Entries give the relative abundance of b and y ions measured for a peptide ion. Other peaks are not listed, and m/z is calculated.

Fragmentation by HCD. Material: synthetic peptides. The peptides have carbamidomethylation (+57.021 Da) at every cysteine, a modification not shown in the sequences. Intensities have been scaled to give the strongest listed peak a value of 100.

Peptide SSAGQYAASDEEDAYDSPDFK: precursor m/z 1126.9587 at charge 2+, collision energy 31
147.113 9 y_1
175.071 6 b_2
246.108 12 b_3
294.181 54 y_2
303.130 14 b_4
409.208 7 y_3
431.188 20 b_5
506.261 80 y_4
593.293 100 y_5
665.289 14 b_7
708.320 45 y_6
736.326 9 b_8
871.383 29 y_7
942.420 33 y_8
1057.447 22 y_9
1186.490 18 y_10
1315.532 20 y_11
1430.559 18 y_12
1517.591 48 y_13
1588.629 45 y_14
1659.666 30 y_15
1822.729 13 y_16

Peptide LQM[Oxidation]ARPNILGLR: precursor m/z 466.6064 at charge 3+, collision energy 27
175.119 3 y_1
229.658 1 y_4 2+
242.150 14 b_2
308.665 2 b_5 2+
345.224 8 y_3
389.185 1 b_3
391.748 2 y_7 2+
414.213 2 b_7 2+
458.309 7 y_4
469.798 3 y_8 2+
470.755 2 b_8 2+
505.317 22 y_9 2+
527.297 1 b_9 2+
555.808 1 b_10 2+
571.393 1 y_5
578.835 100 y_10 2+
642.864 36 y_11 2+
685.436 1 y_6
782.488 4 y_7
827.419 1 b_7
940.503 1 b_8
1110.609 1 b_10

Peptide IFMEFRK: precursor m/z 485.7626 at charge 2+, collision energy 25
147.113 2 y_1
261.160 31 b_2
303.214 1 y_2
355.686 13 y_5 2+
392.200 2 b_3
412.710 1 b_6 2+
429.221 45 y_6 2+
450.282 12 y_3
521.243 1 b_4
579.325 22 y_4
710.365 100 y_5
824.412 2 b_6
857.434 35 y_6

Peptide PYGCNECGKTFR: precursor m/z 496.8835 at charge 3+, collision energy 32
175.119 15 y_1
261.123 11 b_2
276.169 1 y_4 2+
304.679 2 y_5 2+
318.145 5 b_3
322.187 11 y_2
384.695 10 y_6 2+
423.235 41 y_3
449.216 4 y_7 2+
478.175 5 b_4
506.237 14 y_8 2+
551.330 9 y_4
584.232 1 b_10 2+
586.253 25 y_9 2+
592.218 5 b_5
608.352 39 y_5
614.763 100 y_10 2+
696.295 74 y_11 2+
721.261 4 b_6
768.382 38 y_6
897.425 17 y_7
1011.468 23 y_8
1171.498 3 y_9
1228.520 3 y_10

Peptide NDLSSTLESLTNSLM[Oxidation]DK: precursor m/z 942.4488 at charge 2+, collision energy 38
147.113 11 y_1
230.077 100 b_2
262.140 15 y_2
343.161 74 b_3
409.175 32 y_3
430.193 18 b_4
522.259 17 y_4
609.291 23 y_5
723.334 14 y_6
824.382 20 y_7
937.466 8 y_8
1024.498 19 y_9
1153.541 9 y_10
1266.625 3 y_11